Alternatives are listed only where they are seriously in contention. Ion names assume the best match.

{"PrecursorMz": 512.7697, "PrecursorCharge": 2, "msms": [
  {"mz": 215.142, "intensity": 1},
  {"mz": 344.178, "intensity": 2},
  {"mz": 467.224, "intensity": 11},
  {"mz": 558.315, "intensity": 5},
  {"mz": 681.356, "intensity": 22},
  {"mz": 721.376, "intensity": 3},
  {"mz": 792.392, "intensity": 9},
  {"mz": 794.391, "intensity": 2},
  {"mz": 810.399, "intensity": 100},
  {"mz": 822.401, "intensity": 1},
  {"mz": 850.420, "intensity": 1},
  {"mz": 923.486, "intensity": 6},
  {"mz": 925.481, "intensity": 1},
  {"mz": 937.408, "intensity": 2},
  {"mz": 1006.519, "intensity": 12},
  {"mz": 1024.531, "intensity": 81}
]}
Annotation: 467.224 y3 +YER, 681.356 y4 +K(+86.04), 810.399 y5 +E, 923.486 y6 +L, 344.178 b3 +TLE, 558.315 b4 +K(+86.04), 721.376 b5 +Y, 850.420 b6 +E, 792.392 y5-H2O, 1024.531 precursor
Call: TLEK(+86.04)YER, probability 0.90
Modifications: hydroxyisobutyrylation on K4
Elemental formula: C45H73N11O16
Monoisotopic mass: 1023.5237 Da
Error: +1.1 ppm
Matched intensity: 93%
Bonds covered: 6 of 6
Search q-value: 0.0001

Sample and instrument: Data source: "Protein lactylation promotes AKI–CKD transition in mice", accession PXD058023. The sample was sourced from Mus musculus. Sample details: material: kidney. The peptides come from proteins digested with trypsin. Run on timsTOF Pro. Fragment m/z values are singly charged equivalents where a charge could be assigned, and as recorded otherwise.